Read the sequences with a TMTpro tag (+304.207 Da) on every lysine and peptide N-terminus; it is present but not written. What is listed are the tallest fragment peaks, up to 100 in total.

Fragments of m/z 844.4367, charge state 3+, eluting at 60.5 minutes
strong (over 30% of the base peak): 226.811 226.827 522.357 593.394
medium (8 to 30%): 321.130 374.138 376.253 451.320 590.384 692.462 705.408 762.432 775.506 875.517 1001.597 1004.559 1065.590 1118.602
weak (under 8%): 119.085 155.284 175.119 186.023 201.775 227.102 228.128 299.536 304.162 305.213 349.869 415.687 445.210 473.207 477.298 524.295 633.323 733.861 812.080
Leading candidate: ATIDGLENM[Oxidation]NSPEM[Oxidation]VAAK [99%]
Explained intensity: 61%
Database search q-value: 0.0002
Neutral mass: 2530.288 Da
Order not fixed by the main ion series: M9-S11, P12-M14
Peak assignments:
mz,ion
451.320,y1
522.357,y2
593.394,y3
692.462,y4
1065.590,y7
376.253,b1
477.298,b2
590.384,b3
705.408,b4
762.432,b5
875.517,b6
1004.559,b7
1118.602,b8
1001.597,y7-CH4SO
524.295,y7-H2O++
227.102,int PE
374.138,int PEM[Oxidation]
473.207,int PEM[Oxidation]V
305.213,intact tag

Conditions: The proteins were cleaved with trypsin. Spectra were acquired on Orbitrap Fusion Lumos.